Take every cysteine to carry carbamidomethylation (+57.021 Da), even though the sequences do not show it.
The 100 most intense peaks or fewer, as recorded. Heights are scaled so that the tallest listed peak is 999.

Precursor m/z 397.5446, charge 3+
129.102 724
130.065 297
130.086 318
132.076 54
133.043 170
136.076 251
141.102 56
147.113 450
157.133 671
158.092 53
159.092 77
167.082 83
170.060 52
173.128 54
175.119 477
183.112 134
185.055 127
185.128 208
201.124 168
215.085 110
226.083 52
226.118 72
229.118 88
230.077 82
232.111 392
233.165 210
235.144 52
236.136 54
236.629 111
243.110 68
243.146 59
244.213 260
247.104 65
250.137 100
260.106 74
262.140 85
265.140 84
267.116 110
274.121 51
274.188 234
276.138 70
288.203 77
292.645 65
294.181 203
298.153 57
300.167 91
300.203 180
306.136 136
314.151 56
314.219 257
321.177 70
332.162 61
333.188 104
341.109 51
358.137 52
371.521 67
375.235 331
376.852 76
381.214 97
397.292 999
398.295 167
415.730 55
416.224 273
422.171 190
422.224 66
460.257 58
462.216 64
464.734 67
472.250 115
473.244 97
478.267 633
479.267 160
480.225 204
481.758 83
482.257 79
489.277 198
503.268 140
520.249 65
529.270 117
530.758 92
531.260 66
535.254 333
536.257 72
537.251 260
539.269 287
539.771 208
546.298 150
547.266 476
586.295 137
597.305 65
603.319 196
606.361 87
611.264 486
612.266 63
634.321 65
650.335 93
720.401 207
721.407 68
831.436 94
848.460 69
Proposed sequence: LDNQNKPSFK, very strong, 99%
PTMs: none; Chemical formula: C52H83N15O17; Monoisotopic mass: 1189.6091 Da; Precursor error: +2.4 ppm; Explained intensity: 30%; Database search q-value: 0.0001; Measured neutral mass: 1189.612 Da; Stretches of unproven order: none
Assigned peaks:
  147.11 y1
  294.18 y2
  381.21 y3
  478.27 y4
  606.36 y5
  720.40 y6
  848.46 y7
  481.76 y8++
  539.27 y9++
  229.12 b2
  129.10 y1-H2O
  130.09 y1-NH3
  460.26 y4-H2O
  831.44 y7-NH3
  415.73 y7-H2O++
  416.22 y7-NH3++
  473.24 y8-NH3++
  530.76 y9-NH3++
  201.12 a2
  314.15 int PSF-H2O
  332.16 int PSF
  358.14 int DNQ
  479.27 y4 M+1
  482.26 y8++ M+1
  531.26 y9-NH3++ M+1
  539.77 y9++ M+1
  721.41 y6 M+1
Probably mixed in: M[+15.9949]KWEGGNTVR, charge 3, m/z 398.53; its peaks: y1 175.12, y2 274.19, b2 276.14, y3 375.24, b3 462.22, y4 489.28, y5 546.30, y6 603.32

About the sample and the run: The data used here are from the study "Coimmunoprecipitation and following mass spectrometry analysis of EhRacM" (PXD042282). This one is from Entamoeba histolytica HM-1:IMSS. Sample details: strain: HM-1:IMSS; material: trophozoites; genotype: empty vector (pEhEx-HA mock); treatment: DSP crosslinking; medium: BIS medium; extract: anti-HA co-immunoprecipitation eluate. Digestion enzyme: trypsin. Instrument used: Orbitrap Fusion Lumos.